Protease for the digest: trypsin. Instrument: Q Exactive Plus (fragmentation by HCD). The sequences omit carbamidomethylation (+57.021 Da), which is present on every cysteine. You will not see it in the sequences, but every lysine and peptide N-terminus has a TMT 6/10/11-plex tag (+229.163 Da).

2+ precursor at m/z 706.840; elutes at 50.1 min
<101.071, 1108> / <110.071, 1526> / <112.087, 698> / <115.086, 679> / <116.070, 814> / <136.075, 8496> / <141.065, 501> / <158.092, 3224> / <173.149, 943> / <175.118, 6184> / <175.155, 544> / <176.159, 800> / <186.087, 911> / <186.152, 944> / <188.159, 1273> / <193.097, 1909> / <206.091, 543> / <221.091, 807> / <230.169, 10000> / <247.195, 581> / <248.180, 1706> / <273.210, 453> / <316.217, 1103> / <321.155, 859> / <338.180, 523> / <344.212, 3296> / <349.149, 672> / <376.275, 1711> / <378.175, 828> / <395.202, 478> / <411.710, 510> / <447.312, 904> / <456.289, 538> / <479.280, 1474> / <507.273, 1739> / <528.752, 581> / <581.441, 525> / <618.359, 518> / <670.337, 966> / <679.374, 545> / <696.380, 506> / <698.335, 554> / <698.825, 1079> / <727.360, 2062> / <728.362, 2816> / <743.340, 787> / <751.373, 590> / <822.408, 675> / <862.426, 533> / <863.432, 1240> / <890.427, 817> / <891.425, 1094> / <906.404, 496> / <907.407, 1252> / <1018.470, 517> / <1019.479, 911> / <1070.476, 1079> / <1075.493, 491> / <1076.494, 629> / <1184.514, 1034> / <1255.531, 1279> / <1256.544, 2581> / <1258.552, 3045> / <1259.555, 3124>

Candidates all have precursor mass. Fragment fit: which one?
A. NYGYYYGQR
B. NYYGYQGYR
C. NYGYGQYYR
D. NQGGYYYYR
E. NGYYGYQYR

B fits best. Counting the matched b and y ions gives 6 for A, 12 for B, 7 for C, 4 for D and 5 for E.

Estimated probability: 99%
Fragment assignments: 230.169 = whole tag | 136.075 = imm(Y) | 175.118 = y1 | 344.212 = b1 | 158.092 = y1-NH3 | 727.360 = b4 | 507.273 = b2 | 479.280 = a2 | 101.071 = imm(Q) | 316.217 = a1 | 670.337 = b3 | 321.155 = y2-NH3 | 378.175 = y3-NH3 | 890.427 = b5 | 743.340 = y6 | 112.087 = imm(R-NH3) | 349.149 = int. GYQ | 1076.494 = b7 iso1 | 698.335 = p-NH3^2 | 862.426 = a5 | 338.180 = y2 | 1018.470 = b6 | 906.404 = y7 | 1075.493 = b7 | 395.202 = y3